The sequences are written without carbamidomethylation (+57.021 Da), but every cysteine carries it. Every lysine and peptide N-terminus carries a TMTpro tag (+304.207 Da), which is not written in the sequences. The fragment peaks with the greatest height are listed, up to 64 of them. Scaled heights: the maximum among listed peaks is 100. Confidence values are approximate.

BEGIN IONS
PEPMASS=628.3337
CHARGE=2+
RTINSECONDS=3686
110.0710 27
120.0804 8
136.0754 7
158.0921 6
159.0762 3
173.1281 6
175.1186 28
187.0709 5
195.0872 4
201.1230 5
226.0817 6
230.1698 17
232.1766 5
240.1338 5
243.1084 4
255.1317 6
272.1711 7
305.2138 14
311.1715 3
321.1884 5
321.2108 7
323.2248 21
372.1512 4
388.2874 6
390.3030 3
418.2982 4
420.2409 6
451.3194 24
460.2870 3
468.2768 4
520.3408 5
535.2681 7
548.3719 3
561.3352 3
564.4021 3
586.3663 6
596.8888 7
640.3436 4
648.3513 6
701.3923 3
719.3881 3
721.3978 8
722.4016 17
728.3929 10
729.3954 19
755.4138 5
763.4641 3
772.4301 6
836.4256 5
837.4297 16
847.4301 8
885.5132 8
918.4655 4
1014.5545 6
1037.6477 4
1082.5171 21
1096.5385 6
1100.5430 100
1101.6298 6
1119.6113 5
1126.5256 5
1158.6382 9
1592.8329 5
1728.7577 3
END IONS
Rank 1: DDLANTFR (90%)
Mods: only the fixed ones
Chemical formula: C48[13C]7H87N13[15N]2O18
Error: -0.0 ppm
Bond coverage: 5 of 7
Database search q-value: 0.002
Species: Mus musculus
Precursor neutral mass: 1254.653 Da
Stretches of unproven order: N5-F7
Peaks accounted for:
120.0804,F immonium
158.0921,y1-17
175.1186,y1
305.2138,intact tag
420.2409,b1
535.2681,b2
648.3513,b3
719.3881,b4
721.3978,y6
836.4256,y7

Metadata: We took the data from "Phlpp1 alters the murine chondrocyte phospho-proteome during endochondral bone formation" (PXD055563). Source species: Mus musculus. The sample: material: chondrocytes; extract: total protein (unenriched); fraction: 08. Proteins were digested with trypsin. Spectra were acquired on Orbitrap Fusion Lumos.